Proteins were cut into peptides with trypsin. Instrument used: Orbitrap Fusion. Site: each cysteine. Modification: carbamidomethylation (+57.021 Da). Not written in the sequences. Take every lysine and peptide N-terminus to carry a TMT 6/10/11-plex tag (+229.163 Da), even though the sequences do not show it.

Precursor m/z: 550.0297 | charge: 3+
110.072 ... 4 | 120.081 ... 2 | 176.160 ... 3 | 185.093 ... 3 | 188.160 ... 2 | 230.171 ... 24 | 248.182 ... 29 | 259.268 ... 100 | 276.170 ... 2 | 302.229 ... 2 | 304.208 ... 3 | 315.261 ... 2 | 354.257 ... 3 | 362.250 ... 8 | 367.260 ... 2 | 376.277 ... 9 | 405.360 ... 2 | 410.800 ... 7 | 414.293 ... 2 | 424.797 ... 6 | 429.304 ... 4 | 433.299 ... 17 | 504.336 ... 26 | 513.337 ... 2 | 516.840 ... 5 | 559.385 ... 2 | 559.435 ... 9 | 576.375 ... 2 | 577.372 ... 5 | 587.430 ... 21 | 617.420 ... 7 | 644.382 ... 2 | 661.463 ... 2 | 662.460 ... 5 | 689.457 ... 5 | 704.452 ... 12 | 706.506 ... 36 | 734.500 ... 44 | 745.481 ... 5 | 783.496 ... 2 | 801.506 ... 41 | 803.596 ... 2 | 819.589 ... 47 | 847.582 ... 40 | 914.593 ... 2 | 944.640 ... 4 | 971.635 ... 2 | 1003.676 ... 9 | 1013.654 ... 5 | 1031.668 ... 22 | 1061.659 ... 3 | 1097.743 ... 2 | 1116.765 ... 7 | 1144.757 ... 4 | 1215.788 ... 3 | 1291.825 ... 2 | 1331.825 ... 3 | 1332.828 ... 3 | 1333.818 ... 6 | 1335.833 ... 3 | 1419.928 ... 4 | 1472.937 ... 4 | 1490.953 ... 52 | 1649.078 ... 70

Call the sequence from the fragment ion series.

Given a precursor m/z of 550.0297 and a charge of 3+, the neutral mass equals 1647.067 Da.

Reading the y ions from the C-terminus, with water plus a proton (19.018) as the start:
y1 376.277: +357.259 = K(+229.16)
y2 433.299: +57.022 = G
y3 504.336: +71.037 = A
y4 617.420: +113.084 = L/I
y5 704.452: +87.032 = S
y6 801.506: +97.054 = P
y7 914.593: +113.087 = L/I
y8 1061.659: +147.066 = F
From the last y ion to the intact peptide (MH+): 586.42 = K(+229.16) with the terminal +229.16

b ions, from the N-terminus, starting at a proton (1.007):
b1 587.430: +586.423 = K(+229.16) with the terminal +229.16
b2 734.500: +147.070 = F
b3 847.582: +113.082 = L/I
b4 944.640: +97.058 = P
b5 1031.668: +87.028 = S
b6 1144.757: +113.089 = L/I
b7 1215.788: +71.031 = A
Delta mass, final b ion to full peptide (MH+ minus water): 414.28 = tentatively G + K(+229.16), order unknown

We match the spectrum to KFLPSIAGK, calculated mass 1647.069 Da. Note that the steps do not separate L from I.

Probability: 99%
Labelled peaks: y_1 (376.277); y_2 (433.299); y_3 (504.336); y_4 (617.420); y_5 (704.452); y_6 (801.506); y_7 (914.593); y_8 (1061.659); b_1 (587.430); b_2 (734.500); b_3 (847.582); b_4 (944.640); b_5 (1031.668); b_6 (1144.757); b_7 (1215.788); y_6-H2O (783.496); b_5-H2O (1013.654); a_1 (559.435); a_2 (706.506); a_3 (819.589); a_5 (1003.676); a_6 (1116.765); internal PS (185.093); imm F (120.081); whole tag (230.171)